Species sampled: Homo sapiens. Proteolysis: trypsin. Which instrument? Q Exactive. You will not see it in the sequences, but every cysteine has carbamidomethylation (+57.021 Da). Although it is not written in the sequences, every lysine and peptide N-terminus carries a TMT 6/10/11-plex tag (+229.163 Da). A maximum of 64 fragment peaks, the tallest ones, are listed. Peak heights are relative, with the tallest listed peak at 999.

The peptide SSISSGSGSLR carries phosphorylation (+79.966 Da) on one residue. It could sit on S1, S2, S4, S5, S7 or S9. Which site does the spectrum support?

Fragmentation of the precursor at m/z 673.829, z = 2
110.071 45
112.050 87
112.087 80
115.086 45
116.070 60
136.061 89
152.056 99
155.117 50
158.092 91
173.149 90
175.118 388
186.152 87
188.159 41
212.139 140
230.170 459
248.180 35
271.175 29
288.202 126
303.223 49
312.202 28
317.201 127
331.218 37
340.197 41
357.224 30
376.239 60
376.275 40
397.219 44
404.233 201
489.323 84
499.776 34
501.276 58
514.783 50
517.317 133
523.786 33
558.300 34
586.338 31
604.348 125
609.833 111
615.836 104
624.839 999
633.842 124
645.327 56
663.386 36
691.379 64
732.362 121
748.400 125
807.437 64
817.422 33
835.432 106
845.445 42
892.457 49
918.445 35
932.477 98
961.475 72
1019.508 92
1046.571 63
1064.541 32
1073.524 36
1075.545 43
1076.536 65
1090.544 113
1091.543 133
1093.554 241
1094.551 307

The modification is located at S9, i.e. SSISSGSGS(ph)LR. The site that agrees with b7 at 835.432 and b8 at 892.457 is S9 and not S7. Supporting ion data: b5 at 691.379, b6 at 748.400 and b7 at 835.432. Fit: S9, not S5. For b4 at 604.348, b6 at 748.400 and b7 at 835.432, S9 gives a match and placement on S4 gives none.

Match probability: 99%
Labelled peaks: 112.087 = Imm-R-NH3; 158.092 = y1-NH3; 175.118 = y1; 230.170 = intact tag; 271.175 = y2-NH3; 288.202 = y2; 317.201 = b1; 357.224 = y3-H3PO4; 376.239 = a2; 404.233 = b2; 489.323 = a3; 501.276 = y5-H3PO4; 517.317 = b3; 558.300 = y6-H3PO4; 586.338 = b4-H2O; 604.348 = b4; 624.839 = prec-H3PO4++; 645.327 = y7-H3PO4; 663.386 = a5; 691.379 = b5; 732.362 = y8-H3PO4; 748.400 = b6; 807.437 = a7; 817.422 = b7-H2O; 835.432 = b7; 845.445 = y9-H3PO4; 892.457 = b8; 932.477 = y10-H3PO4; 961.475 = b9-H3PO4